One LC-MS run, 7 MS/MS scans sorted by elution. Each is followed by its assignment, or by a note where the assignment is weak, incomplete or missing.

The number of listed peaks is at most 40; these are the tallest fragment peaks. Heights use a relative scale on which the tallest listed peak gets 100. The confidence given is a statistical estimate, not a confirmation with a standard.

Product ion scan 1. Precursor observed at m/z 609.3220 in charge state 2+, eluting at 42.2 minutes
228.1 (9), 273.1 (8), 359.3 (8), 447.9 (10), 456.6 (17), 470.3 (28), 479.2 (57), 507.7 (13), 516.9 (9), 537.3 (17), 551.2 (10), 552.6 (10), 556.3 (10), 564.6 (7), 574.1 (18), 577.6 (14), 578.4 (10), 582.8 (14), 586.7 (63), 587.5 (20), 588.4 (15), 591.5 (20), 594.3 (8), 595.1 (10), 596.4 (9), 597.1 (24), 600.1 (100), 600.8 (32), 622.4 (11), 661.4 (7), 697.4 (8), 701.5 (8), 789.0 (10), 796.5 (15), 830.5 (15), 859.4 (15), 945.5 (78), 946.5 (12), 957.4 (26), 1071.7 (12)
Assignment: (+57.02)-SKDEINDLVK
Reliability: moderate, 75%
Other candidates: SK(+57.02)DEINDLVK [very weak, 5%]
Localization is not certain.
Peak identities for the first candidate: 359.3: y3; 588.4: y5; 701.5: y6; 830.5: y7; 945.5: y8; 537.3: y9++; 273.1: b2; 859.4: b7; 1071.7: b9; 228.1: y2-H2O; 600.1: precursor-H2O++; 946.5: y8 M+1

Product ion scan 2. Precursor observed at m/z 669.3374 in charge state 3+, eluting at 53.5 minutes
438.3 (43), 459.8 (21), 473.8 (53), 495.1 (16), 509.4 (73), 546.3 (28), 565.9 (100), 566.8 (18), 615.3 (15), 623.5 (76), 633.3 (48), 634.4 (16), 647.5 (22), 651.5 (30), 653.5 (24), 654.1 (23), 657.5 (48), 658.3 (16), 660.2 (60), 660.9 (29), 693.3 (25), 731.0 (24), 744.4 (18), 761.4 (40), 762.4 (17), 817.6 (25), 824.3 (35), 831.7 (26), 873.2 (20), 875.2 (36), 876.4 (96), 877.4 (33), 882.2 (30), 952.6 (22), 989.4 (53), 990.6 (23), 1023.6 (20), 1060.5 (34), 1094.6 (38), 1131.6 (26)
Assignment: M(+15.99)KN(-17.03)GKGFIAALDQSGGSTPK
Reliability: moderate, 65%
Peak identities: 546.3: y6; 633.3: y7; 761.4: y8; 876.4: y9; 989.4: y10; 495.1: y10++; 1060.5: y11; 1131.6: y12; 817.6: y17++; 615.3: b6; 438.3: b8++; 473.8: b9++; 509.4: b10++; 565.9: b11++; 623.5: b12++; 731.0: b14++; 831.7: b17++; 882.2: b18++; 744.4: b7-H2O or y8-NH3; 634.4: y7 M+1; 877.4: y9 M+1; 990.6: y10 M+1

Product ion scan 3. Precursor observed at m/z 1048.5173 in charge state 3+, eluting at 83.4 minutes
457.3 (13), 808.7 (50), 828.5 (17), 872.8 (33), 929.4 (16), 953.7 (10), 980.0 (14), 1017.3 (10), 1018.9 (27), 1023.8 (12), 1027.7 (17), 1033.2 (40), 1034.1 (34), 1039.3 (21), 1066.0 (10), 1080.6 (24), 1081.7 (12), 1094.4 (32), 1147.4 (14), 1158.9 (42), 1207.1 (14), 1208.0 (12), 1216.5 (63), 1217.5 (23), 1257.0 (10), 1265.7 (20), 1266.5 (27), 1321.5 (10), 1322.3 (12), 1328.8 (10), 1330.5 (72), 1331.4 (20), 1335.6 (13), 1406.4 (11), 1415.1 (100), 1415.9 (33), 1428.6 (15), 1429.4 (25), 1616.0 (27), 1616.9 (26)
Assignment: M(+15.99)GANIE(-18.01)VDEGTATIKPSTLHGAEVYASDLR
Reliability: weak, 50%
Other candidates: M(+15.99)GANIEVD(-18.01)EGTATIKPSTLHGAEVYASDLR [very weak, 30%]
Localization is not certain.
Peak identities for the first candidate: 1080.6: y10; 1330.5: y12; 1616.0: y15; 808.7: y15++; 872.8: y16++; 980.0: y18++; 1066.0: y20++; 1094.4: y21++; 1158.9: y22++; 1216.5: y23++; 1265.7: y24++; 1321.5: y25++; 828.5: b8; 1428.6: b28++; 1257.0: y24-H2O++; 929.4: y17++ or a9; 1023.8: b20-H2O++ or y9; 1081.7: y10 M+1; 1331.4: y12 M+1; 1616.9: y15 M+1

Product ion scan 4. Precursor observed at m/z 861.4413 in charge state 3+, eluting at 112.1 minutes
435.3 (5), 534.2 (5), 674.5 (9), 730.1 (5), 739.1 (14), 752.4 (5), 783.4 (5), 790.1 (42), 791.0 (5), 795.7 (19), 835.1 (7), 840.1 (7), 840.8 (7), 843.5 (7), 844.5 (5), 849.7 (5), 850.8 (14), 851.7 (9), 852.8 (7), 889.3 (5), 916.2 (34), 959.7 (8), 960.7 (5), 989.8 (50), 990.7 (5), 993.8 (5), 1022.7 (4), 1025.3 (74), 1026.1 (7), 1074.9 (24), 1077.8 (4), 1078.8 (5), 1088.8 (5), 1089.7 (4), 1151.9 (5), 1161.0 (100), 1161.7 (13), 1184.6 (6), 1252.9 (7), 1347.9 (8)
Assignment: YVGDVAFLQIEPVEGELNYNK(+57.02)K
Reliability: very weak, 20%
Other candidates: YVGDVAFLQIEPVEGE(+57.02)LNYNKK [very weak, 10%]
Localization is not certain.
Peak identities for the first candidate: 1022.7: y8; 1347.9: y11; 674.5: y11++; 739.1: y12++; 795.7: y13++; 916.2: y15++; 989.8: y16++; 1025.3: y17++; 1074.9: y18++; 1161.0: y20++; 435.3: b4; 534.2: b5; 752.4: b7; 850.8: y14-H2O++ or y14-NH3++

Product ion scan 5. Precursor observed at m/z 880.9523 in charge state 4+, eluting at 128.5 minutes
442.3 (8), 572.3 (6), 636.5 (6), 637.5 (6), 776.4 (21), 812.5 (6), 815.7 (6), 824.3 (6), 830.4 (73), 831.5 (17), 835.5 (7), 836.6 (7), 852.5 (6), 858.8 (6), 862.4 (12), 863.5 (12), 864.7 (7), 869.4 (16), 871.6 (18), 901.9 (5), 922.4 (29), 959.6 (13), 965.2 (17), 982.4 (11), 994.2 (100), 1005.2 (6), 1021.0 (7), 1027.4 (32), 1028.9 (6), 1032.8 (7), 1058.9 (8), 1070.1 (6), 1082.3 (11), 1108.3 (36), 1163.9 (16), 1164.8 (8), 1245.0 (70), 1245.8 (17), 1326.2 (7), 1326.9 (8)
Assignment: VVNEVSQLYPEVTVN(+0.98)HLLVDAC(+57.02)SMHLITNPK
Reliability: weak, 45%
Other candidates: VVNEVSQLYPEVTVNHLLVDAC(+57.02)SMHLITN(+0.98)PK [very weak, 15%]; VVNEVSQLYPEVTVNHLLVDAC(+57.02)SMHLITNPK isolated at M+1 [very weak, 10%]
Peak identities for the first candidate: 572.3: y5; 636.5: y11++; 982.4: y17++; 1082.3: y19++; 1245.0: y22++; 830.4: y22+++; 1326.9: y23++; 965.2: y25+++; 994.2: y26+++; 1027.4: y27+++; 1108.3: y29+++; 869.4: b8; 852.5: b8-NH3

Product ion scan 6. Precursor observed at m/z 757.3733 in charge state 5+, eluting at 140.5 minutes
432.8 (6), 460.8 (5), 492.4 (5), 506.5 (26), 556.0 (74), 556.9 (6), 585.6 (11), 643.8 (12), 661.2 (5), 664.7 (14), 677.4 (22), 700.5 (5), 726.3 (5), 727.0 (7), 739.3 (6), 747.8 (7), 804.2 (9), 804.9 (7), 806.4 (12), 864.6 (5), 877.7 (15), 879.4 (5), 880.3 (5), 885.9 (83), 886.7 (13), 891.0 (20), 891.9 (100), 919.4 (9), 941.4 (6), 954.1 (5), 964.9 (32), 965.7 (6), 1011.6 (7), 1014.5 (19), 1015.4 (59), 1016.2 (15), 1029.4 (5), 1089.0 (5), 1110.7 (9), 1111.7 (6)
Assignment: RHPVDVC(+57.02)FVPIGDNFTM(+15.99)GIDDASYAINEFIKPK isolated at M+1
Reliability: weak, 55%
Other candidates: RHPVDVC(+57.02)FVPIGDNFTM(+15.99)GIDDASYAIN(+0.98)EFIKPK [very weak, 25%]
The 1 Da shift has two readings: isotope or deamidation.
Peak identities for the first candidate: 806.4: y14++; 891.0: y16++; 964.9: y17++; 643.8: y17+++; 1015.4: y18++; 677.4: y18+++; 891.9: y24+++; 864.6: b7; 432.8: b7++; 1011.6: b8; 506.5: b8++; 1110.7: b9; 556.0: b9++; 804.2: b14++; 877.7: b15++; 1111.7: b9 M+1

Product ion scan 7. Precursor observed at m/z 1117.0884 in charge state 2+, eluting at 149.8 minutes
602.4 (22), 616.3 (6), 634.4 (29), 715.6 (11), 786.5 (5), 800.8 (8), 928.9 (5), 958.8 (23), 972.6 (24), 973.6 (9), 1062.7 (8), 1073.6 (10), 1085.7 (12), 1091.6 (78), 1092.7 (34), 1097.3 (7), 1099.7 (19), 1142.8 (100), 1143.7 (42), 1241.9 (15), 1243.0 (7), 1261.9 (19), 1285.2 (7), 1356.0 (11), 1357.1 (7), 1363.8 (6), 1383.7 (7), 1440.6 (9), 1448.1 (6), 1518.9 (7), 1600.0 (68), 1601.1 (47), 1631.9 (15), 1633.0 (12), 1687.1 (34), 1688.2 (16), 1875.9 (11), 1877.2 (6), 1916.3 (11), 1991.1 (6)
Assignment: (+57.02)-FITQSPFNVGIDAAILMNPK
Reliability: moderate, 70%
Peak identities: 602.4: y5; 715.6: y6; 786.5: y7; 972.6: y9; 1085.7: y10; 1142.8: y11; 1241.9: y12; 1356.0: y13; 1600.0: y15; 800.8: y15++; 1687.1: y16; 1916.3: y18; 958.8: y18++; 634.4: b5; 1091.6: b9; 1261.9: b11; 1448.1: b13; 1518.9: b14; 1631.9: b15; 1875.9: b17; 616.3: b5-H2O; 1073.6: b9-H2O; 973.6: y9 M+1; 1092.7: b9 M+1; 1143.7: y11 M+1; 1243.0: y12 M+1; 1357.1: y13 M+1; 1601.1: y15 M+1; 1633.0: b15 M+1; 1688.2: y16 M+1

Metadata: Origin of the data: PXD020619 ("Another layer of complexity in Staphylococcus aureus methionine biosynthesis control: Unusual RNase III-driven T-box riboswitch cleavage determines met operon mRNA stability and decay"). Sampled organism(s): Staphylococcus aureus subsp. aureus str. Newman. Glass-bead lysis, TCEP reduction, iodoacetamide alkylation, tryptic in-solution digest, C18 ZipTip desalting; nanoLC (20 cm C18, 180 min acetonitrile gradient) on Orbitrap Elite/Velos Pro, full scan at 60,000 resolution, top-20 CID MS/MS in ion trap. Sample details: strain: Newman; material: cells; medium: chemically defined medium without methionine; treatment: methionine addition after methionine deprivation; dose: 10 mM methionine; time: 60 min after methionine addition; method: Orbitrap Elite, label-free. Proteins were subjected to digestion with trypsin. Fragmentation by CID. Expect fragment mass errors of up to 0.5 m/z.